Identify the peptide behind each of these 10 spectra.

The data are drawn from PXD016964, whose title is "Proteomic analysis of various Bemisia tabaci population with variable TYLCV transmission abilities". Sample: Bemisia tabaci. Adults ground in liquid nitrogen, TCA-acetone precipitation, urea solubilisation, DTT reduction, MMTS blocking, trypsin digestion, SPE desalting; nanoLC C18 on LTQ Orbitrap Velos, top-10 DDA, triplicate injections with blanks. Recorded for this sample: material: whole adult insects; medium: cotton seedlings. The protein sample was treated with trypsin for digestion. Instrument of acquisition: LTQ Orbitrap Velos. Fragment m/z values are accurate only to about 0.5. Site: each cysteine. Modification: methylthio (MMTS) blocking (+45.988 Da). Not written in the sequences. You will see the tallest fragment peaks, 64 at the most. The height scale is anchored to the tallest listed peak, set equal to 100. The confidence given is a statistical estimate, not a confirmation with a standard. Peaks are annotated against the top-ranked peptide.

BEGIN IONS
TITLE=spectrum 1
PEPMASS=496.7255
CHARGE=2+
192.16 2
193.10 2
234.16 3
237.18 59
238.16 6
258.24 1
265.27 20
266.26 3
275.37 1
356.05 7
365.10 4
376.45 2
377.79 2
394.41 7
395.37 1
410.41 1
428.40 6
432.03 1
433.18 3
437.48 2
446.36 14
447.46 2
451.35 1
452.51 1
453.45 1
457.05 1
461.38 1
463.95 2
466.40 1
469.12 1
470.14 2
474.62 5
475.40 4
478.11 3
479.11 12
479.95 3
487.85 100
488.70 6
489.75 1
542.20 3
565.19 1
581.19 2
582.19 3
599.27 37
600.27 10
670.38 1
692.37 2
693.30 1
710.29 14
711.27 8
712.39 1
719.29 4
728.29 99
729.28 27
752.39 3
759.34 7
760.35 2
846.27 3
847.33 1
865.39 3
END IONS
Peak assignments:
ion	m/z
y2+ +SK	234.16
y4+ +GH	428.40
y5+ +N	542.20
y6+ +G	599.27
y7+ +E	728.29
y8++ +Y	446.36
b2+ +TY	265.27
b7+	759.34
b8+ +S	846.27
y6-H2O+	581.19
y7-H2O+	710.29
b4-H2O+	433.18
a2+	237.18
precursor-H2O++	487.85
y6+ M+1	600.27
y7+ M+1	729.28
b7+ M+1	760.35
b8+ M+1	847.33
Hits:
  TYEGNGHSK, 99%
Monoisotopic mass: 991.4359 Da
Precursor mass error: +0.5 ppm
Bond coverage: 7 of 8
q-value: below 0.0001
Measured neutral mass: 991.436 Da

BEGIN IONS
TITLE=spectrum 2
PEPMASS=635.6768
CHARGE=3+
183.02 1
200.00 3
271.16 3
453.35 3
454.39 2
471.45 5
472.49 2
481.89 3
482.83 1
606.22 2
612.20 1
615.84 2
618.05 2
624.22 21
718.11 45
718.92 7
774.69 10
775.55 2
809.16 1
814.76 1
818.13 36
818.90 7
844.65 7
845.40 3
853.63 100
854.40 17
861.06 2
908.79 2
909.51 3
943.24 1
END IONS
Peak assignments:
ion	m/z
y14++	718.11
y15++ +L	774.69
y16++ +S	818.13
y17++ +A	853.63
b2+ +AQ	200.00
b3+ +A	271.16
b5+ +SL	471.45
y17-H2O++	844.65
b5-H2O+	453.35
b13-H2O++	624.22
b5+ M+1	472.49
Hits:
  AQASLPANTIAINGHGEIK, 90%
Monoisotopic mass: 1904.0116 Da
Precursor mass error: -1.6 ppm
Bond coverage: 4 of 18
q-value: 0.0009
Measured neutral mass: 1904.009 Da

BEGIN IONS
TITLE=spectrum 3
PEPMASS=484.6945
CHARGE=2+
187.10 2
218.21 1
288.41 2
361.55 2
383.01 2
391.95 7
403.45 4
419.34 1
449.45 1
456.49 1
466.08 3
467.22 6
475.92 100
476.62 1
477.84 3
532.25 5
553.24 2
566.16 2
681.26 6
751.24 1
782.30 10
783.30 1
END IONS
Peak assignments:
ion	m/z
y5+	532.25
y6+ +C	681.26
y7+ +T	782.30
y7++	391.95
b2+ +AD	187.10
b5+ +TCE	566.16
b7+ +GQ	751.24
precursor-H2O++	475.92
y7+ M+1	783.30
Hits:
  ADTCEGQAK, 99%
Monoisotopic mass: 967.3739 Da
Precursor mass error: +0.5 ppm
Bond coverage: 5 of 8
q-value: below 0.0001
Measured neutral mass: 967.374 Da

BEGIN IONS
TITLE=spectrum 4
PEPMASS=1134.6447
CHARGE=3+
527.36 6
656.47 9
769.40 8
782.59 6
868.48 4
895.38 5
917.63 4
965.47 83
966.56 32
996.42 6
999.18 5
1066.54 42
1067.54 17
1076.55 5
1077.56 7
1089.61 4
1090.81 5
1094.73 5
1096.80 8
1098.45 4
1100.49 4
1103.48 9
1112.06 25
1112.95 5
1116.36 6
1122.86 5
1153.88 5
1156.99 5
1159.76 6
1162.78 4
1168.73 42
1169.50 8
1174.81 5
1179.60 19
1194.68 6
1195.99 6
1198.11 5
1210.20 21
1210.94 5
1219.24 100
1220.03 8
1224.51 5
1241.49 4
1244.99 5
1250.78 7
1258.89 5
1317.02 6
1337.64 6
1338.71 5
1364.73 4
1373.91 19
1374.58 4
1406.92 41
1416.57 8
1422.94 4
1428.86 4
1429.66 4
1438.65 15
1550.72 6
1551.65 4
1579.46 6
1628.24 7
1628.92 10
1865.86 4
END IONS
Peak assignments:
ion	m/z
y5+	527.36
y6+ +E	656.47
y7+ +L	769.40
y8+ +V	868.48
y9+ +P	965.47
y10+ +T	1066.54
y11+ +L	1179.60
y12+ +A	1250.78
y21++	1089.61
b8+	895.38
b9+ +T	996.42
b11+ +VE	1224.51
b12+ +L	1337.64
b14+ +NV	1550.72
b20++	1076.55
b21++ +A	1112.06
b22++ +L	1168.73
b23++ +T	1219.24
b26++ +PVL	1373.91
b27++ +E	1438.65
b31++	1628.24
y23-H2O++	1194.68
y27-H2O++	1406.92
b10-H2O+	1077.56
b23-H2O++	1210.20
b26-H2O++	1364.73
b21-H2O++ or b21-NH3++	1103.48
y9+ M+1	966.56
y10+ M+1	1067.54
b12+ M+1	1338.71
b14+ M+1	1551.65
Hits:
  ILESEPLLTVELNVVTNSAEALTPVLEPLGIK, 90%
Monoisotopic mass: 3400.8957 Da
Precursor mass error: +4.9 ppm
Bond coverage: 14 of 31
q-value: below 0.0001
Measured neutral mass: 3400.912 Da

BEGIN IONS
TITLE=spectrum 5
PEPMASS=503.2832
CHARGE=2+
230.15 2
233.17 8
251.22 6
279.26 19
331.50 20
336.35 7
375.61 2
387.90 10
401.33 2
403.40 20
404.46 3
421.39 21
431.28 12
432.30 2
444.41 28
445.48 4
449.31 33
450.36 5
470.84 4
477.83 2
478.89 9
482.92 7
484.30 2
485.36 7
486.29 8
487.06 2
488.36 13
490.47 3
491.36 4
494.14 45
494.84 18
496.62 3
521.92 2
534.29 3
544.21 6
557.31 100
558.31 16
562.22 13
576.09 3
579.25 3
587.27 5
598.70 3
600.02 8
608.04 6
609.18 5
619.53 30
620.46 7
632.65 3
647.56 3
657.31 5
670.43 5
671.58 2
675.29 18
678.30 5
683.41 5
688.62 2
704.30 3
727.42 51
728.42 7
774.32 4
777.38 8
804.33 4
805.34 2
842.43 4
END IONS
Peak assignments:
ion	m/z
y3+ +PSK	331.50
y4+ +L	444.41
y5+ +I	557.31
y7+ +GI	727.42
b2+ +YD	279.26
b4+ +GI	449.31
b5+ +I	562.22
b6+ +L	675.29
b4-H2O+	431.28
a2+	251.22
precursor-H2O++	494.14
b4-H2O+ M+1	432.30
y4+ M+1	445.48
b4+ M+1	450.36
y5+ M+1	558.31
y7+ M+1	728.42
Hits:
  YDGIILPSK, 99%
Monoisotopic mass: 1004.5542 Da
Precursor mass error: -2.4 ppm
Bond coverage: 4 of 8
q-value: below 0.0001
Measured neutral mass: 1004.552 Da

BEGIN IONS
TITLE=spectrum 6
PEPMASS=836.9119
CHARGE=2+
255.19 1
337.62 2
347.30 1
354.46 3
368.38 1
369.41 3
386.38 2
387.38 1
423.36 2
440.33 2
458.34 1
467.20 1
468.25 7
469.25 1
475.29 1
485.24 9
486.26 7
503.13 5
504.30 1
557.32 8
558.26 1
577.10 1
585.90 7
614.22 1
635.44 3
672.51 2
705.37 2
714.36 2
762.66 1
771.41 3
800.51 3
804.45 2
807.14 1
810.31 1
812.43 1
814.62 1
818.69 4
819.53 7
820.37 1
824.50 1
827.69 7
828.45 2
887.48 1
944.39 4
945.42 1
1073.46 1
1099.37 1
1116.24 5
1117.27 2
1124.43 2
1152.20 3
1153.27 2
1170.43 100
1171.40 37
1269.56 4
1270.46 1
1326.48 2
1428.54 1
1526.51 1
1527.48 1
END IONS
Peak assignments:
ion	m/z
y5+	557.32
y6+ +D	672.51
y7+ +Q	800.51
y9+ +GS	944.39
y11+ +PE	1170.43
y11++	585.90
y12+ +V	1269.56
y12++	635.44
y14++ +GT	714.36
y15++ +N	771.41
b5+	503.13
b11+	1116.24
y14-H2O++	705.37
b5-H2O+	485.24
precursor-H2O++	827.69
b5+ M+1	504.30
y5+ M+1	558.26
y9+ M+1	945.42
b11+ M+1	1117.27
y11+ M+1	1171.40
y12+ M+1	1270.46
Hits:
  MNGTVPEGSQDPITVK, 99%
Monoisotopic mass: 1671.8138 Da
Precursor mass error: -2.7 ppm
Bond coverage: 8 of 15
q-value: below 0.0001
Measured neutral mass: 1671.809 Da

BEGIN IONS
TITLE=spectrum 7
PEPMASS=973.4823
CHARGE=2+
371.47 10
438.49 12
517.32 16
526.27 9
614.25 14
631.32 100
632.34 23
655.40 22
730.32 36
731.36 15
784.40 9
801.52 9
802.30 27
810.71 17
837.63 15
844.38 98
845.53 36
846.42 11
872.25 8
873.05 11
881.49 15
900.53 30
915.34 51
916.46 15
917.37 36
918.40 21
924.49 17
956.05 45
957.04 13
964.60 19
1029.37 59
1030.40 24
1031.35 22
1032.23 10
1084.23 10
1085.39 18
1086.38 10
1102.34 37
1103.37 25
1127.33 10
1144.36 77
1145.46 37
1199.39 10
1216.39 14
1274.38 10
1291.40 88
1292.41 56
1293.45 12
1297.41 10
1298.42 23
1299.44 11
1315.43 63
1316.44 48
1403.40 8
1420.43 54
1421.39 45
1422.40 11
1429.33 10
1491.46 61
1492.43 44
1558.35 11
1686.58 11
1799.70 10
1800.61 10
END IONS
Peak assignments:
ion	m/z
y4+	517.32
y5+ +N	631.32
y6+ +V	730.32
y7+ +N	844.38
y8+ +A	915.34
y9+ +N	1029.37
y10+ +D	1144.36
y11+ +F	1291.40
y12+ +E	1420.43
y13+ +A	1491.46
y16++ +AAQ	881.49
b6+	526.27
b7+ +E	655.40
b8+ +F	802.30
b9+ +D	917.37
b11+ +NA	1102.34
b12+ +N	1216.39
b13+ +V	1315.43
b14+ +N	1429.33
b15+ +E	1558.35
b16+ +Q	1686.58
b17+ +L	1799.70
y5-NH3+	614.25
y10-NH3+	1127.33
y11-NH3+	1274.38
y12-NH3+	1403.40
b8-H2O+	784.40
b11-H2O+	1084.23
b11-NH3+	1085.39
b12-NH3+	1199.39
b13-H2O+	1297.41
b13-NH3+	1298.42
precursor-H2O++	964.60
y5+ M+1	632.34
y6+ M+1	731.36
y7+ M+1	845.53
y8+ M+1	916.46
b9+ M+1	918.40
y9+ M+1	1030.40
b11-NH3+ M+1	1086.38
b11+ M+1	1103.37
y10+ M+1	1145.46
y11+ M+1	1292.41
b13-NH3+ M+1	1299.44
b13+ M+1	1316.44
y12+ M+1	1421.39
y13+ M+1	1492.43
b17+ M+1	1800.61
Hits:
  LAAAQAEFDNANVNEQLK, 99%
Monoisotopic mass: 1944.9541 Da
Precursor mass error: -2.1 ppm
Bond coverage: 14 of 17
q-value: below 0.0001
Measured neutral mass: 1944.950 Da

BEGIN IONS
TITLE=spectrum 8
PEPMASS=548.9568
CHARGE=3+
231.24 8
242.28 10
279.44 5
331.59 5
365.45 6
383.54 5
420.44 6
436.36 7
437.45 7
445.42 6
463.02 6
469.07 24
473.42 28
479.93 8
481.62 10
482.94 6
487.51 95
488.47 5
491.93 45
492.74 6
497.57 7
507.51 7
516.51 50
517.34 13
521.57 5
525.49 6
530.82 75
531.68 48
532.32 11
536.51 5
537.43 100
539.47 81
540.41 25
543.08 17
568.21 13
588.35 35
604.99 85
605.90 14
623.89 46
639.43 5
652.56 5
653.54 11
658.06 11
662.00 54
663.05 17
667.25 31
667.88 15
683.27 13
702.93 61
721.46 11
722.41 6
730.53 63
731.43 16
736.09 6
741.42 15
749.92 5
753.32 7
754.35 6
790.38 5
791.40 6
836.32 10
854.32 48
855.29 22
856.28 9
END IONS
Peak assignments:
ion	m/z
y7+	854.32
y8++ +K	491.93
y10++ +PE	604.99
y11++ +N	662.00
y12++ +H	730.53
y12+++	487.51
b7+	791.40
b12++	658.06
b13++ +R	736.09
y12-H2O++	721.46
precursor-H2O+++	543.08
y7+ M+1	855.29
Hits:
  GKHNPEKPAEPERR, 99%
Monoisotopic mass: 1643.8492 Da
Precursor mass error: -0.4 ppm
Bond coverage: 7 of 13
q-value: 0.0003
Measured neutral mass: 1643.849 Da

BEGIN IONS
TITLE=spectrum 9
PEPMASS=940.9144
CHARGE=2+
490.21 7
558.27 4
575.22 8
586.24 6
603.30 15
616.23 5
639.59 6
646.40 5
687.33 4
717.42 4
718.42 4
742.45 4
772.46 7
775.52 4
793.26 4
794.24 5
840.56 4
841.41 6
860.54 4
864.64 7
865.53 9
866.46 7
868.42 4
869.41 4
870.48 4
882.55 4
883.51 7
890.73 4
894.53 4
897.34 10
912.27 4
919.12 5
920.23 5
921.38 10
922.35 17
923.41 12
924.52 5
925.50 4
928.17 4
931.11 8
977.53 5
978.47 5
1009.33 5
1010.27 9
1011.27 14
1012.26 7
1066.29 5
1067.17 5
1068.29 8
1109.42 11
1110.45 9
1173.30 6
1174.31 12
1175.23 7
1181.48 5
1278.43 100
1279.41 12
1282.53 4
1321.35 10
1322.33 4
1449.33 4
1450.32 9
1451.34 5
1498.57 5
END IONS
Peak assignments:
ion	m/z
y4+	616.23
y7+ +PLA	897.34
y8+ +N	1011.27
y9+ +G	1068.29
y10+ +L	1181.48
y11+ +P	1278.43
b4+	490.21
b5+ +I	603.30
b8+ +PLG	870.48
b5-NH3+	586.24
a5+	575.22
y8+ M+1	1012.26
y11+ M+1	1279.41
Hits:
  CPENIPLGNPLAYCER, 99%
Monoisotopic mass: 1879.8089 Da
Precursor mass error: +2.8 ppm
Bond coverage: 7 of 15
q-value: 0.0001
Measured neutral mass: 1879.814 Da

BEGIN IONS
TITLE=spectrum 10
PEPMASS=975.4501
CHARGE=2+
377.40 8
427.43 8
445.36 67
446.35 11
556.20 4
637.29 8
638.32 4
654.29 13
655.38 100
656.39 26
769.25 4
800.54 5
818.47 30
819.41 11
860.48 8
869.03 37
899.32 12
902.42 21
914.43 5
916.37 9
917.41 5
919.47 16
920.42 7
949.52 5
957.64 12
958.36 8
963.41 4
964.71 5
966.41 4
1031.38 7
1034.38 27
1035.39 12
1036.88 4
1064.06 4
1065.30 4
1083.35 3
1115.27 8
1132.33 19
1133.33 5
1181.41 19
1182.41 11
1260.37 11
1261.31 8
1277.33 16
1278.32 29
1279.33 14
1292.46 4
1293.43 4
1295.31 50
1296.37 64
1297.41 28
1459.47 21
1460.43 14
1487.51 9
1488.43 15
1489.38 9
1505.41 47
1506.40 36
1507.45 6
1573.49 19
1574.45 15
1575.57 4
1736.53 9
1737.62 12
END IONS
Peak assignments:
ion	m/z
y4+	445.36
y6+ +PL	655.38
y7+ +Y	818.47
y8+ +T	919.47
y9+ +D	1034.38
y10+ +F	1181.41
y11+ +D	1296.37
y12+ +Y	1459.47
y13+ +N	1573.49
y14+ +Y	1736.53
y14++	869.03
b5+	654.29
b6+ +D	769.25
b7+ +F	916.37
b8+ +D	1031.38
b9+ +T	1132.33
b10+ +Y	1295.31
b12+ +PL	1505.41
y8-NH3+	902.42
b7-NH3+	899.32
b9-NH3+	1115.27
b10-H2O+	1277.33
b10-NH3+	1278.32
b12-H2O+	1487.51
b12-NH3+	1488.43
precursor-H2O++	966.41
y4+ M+1	446.35
y6+ M+1	656.39
y7+ M+1	819.41
b7+ M+1	917.41
y8+ M+1	920.42
y9+ M+1	1035.39
b9+ M+1	1133.33
y10+ M+1	1182.41
b10-NH3+ M+1	1279.33
y11+ M+1	1297.41
y12+ M+1	1460.43
b12-NH3+ M+1	1489.38
b12+ M+1	1506.40
y13+ M+1	1574.45
Hits:
  NVYNYDFDTYPLPSNK, 99%
Monoisotopic mass: 1948.8843 Da
Precursor mass error: +0.7 ppm
Bond coverage: 10 of 15
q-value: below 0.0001
Measured neutral mass: 1948.886 Da